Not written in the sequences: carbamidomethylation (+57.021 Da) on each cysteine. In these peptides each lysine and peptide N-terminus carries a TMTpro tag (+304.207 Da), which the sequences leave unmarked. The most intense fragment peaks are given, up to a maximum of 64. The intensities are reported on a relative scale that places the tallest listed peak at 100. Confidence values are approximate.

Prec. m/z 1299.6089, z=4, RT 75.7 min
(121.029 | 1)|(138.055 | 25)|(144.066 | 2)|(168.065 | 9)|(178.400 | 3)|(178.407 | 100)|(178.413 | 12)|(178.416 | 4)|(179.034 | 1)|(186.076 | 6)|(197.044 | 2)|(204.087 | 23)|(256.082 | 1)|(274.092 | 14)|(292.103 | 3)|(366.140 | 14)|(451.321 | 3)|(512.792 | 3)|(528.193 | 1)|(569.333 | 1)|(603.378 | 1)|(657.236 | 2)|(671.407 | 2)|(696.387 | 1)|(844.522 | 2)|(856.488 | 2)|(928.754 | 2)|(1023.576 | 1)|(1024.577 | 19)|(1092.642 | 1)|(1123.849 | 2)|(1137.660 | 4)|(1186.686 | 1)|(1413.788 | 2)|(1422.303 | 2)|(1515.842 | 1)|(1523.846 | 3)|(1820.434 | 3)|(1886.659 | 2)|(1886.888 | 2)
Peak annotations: 138.06 HexNAc fragment, 144.07 HexNAc fragment, 168.07 HexNAc-2H2O, 186.08 HexNAc-H2O, 204.09 HexNAc, 274.09 NeuAc-H2O, 292.10 NeuAc, 366.14 HexHexNAc, 451.32 y(1), 512.79 y(8)++, 528.19 Hex2HexNAc, 569.33 y(9)++, 603.38 b(3), 657.24 HexHexNAcNeuAc, 671.41 y(3), 844.52 b(5), 856.49 y(6), 1024.58 y(8), 1092.64 b(7), 1137.66 y(9), 1422.30 Y0++, 1523.85 Y1++
Putative peptide: QVALQTFGNQTTIIPAGGAGYK plus an N-glycan near 2352 Da; its composition is open [0.90]
Observed mass: 5194.406 Da

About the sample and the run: The sample is from Homo sapiens. Sample details: strain: HCT116; material: cell lysate; extract: soluble fraction after 48-58 °C heat gradient; multiplexed treatments: water control, O-acetyl-ADP-ribose, ADP-ribose, nicotinamide, NAD, AMP (1 mM each). Peptides were produced with trypsin as the protease. Fragmentation was carried out by HCD, with Orbitrap Fusion Lumos as the instrument.